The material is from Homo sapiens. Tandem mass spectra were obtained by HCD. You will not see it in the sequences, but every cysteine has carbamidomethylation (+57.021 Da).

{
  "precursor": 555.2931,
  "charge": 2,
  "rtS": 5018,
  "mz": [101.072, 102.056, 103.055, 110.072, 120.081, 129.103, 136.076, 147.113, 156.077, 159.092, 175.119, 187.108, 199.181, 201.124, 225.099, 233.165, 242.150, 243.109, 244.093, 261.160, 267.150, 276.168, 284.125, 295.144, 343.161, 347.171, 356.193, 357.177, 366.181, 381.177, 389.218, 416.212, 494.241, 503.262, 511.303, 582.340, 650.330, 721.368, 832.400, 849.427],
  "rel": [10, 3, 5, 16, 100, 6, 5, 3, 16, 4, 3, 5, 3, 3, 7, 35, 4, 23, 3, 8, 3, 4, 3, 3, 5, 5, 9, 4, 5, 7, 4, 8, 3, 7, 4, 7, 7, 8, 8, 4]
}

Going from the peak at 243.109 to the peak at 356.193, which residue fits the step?
Taking the difference yields 113.084, in agreement with leucine or isoleucine (L/I), residue mass 113.084.

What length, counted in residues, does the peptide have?
Number of residues: 9.

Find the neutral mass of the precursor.
A neutral mass of 1108.572 Da follows from (m/z − 1.00728) × 2.

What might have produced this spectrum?
FLQAFFISH
Conf.: near certain, 99%

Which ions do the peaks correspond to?
156.077 y1, 243.109 y2, 356.193 y3, 503.262 y4, 650.330 y5, 721.368 y6, 849.427 y7, 261.160 b2, 389.218 b3, 225.099 y2-H2O, 832.400 y7-NH3, 416.212 y7-H2O^2, 233.165 a2, 201.124 int. IS, 242.150 int. LQ, 267.150 int. FF-CO, 295.144 int. FF, 347.171 int. QAF, 366.181 int. AFF, 494.241 int. QAFF, 101.072 Imm-Q, 110.072 Imm-H, 120.081 Imm-F

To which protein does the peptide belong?
11-beta-hydroxysteroid dehydrogenase type 2 (HSD11B2, P80365), residues 362 to 370.

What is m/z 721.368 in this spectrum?
m/z 721.368 is identified as y6, representing the last 6 residues (AFFISH), charge 1+.